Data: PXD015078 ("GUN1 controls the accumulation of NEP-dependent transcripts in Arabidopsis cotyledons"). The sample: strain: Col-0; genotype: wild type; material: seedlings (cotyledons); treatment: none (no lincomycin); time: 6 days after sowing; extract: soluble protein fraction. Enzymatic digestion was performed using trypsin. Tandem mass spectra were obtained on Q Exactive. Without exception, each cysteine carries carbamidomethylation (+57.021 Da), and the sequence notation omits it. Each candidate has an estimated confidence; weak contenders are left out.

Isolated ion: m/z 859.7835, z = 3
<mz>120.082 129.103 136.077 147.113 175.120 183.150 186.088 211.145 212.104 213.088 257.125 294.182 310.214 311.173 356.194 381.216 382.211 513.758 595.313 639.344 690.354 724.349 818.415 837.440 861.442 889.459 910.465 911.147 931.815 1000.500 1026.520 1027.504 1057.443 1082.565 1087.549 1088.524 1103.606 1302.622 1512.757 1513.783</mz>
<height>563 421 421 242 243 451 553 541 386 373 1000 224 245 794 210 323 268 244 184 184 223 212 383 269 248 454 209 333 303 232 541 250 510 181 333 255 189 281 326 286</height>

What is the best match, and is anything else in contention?
ANAVAPNVINTPLSQSYLEDVSFK (very strong, 99%)

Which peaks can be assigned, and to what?
y1+ 147.113; y2+ 294.182; y3+ 381.216; y5+ 595.313; y6+ 724.349; y7+ 837.440; y8+ 1000.500; y11+ 1302.622; y13+ 1512.757; b2+ 186.088; b3+ 257.125; b4+ 356.194; y1-H2O+ 129.103; int PNV 311.173; int VAPN 382.211; int PNVINT 639.344; imm. F 120.082; imm. Y 136.077